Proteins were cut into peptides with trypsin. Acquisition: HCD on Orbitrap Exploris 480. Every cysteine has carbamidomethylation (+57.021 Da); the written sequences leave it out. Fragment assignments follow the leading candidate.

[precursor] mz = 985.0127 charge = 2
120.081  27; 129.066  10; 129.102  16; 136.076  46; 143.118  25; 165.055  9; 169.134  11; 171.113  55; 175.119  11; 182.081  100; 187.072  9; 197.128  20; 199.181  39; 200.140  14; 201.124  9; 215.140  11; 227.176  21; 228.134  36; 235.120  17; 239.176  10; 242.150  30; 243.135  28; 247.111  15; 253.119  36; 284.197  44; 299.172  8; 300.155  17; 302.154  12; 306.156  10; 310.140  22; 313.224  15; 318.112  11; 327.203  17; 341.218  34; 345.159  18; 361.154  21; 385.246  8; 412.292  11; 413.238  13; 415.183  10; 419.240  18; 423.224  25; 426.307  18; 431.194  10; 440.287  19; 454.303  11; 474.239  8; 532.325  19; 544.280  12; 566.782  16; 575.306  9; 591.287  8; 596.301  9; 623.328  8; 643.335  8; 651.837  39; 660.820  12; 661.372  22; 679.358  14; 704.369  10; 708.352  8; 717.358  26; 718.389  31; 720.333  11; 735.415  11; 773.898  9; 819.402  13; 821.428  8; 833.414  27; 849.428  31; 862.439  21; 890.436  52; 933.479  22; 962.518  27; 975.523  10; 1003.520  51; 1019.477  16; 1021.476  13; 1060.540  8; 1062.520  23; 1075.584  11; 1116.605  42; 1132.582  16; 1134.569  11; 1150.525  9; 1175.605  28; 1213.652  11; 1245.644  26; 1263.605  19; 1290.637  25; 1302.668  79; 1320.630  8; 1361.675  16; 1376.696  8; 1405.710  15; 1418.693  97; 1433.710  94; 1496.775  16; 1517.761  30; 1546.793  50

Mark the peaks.
182.081 = y1 +Y, 253.119 = y2 +A, 310.140 = y3 +G, 423.224 = y4 +I, 171.113 = b2 +GL, 284.197 = b3 +L, 413.238 = b4 +E, 819.402 = b8, 890.436 = b9 +A, 1003.520 = b10 +I, 1116.605 = b11 +I, 1245.644 = b12 +E, 623.328 = b12 2+, 1302.668 = b13 +G, 651.837 = b13 2+, 1433.710 = b14 +M, 717.358 = b14 2+, 1546.793 = b15 +L, 773.898 = b15 2+, 708.352 = b14-H2O 2+, 143.118 = a2, 385.246 = a4, 862.439 = a9, 975.523 = a10, 1405.710 = a14, 242.150 = internal-IGA, 300.155 = internal-LEG, 302.154 = internal-GML, 306.156 = internal-PHA, 318.112 = internal-EGM, 415.183 = internal-LEGD, 419.240 = internal-PHAI, 431.194 = internal-IEGM, 532.325 = internal-PHAII, 661.372 = internal-PHAIIE, 136.076 = imm Y

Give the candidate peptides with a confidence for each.
GLLEGDPHAIIEGMLIGAY, confident, 99%

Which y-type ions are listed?
y1, y2, y3 and y4.

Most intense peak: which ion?
What appears at m/z 182.081 is y1, namely the last residue (Y), charge 1+.

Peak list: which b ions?
b2, b3, b4, b8, b9, b10, b11, b12, b13, b14 and b15.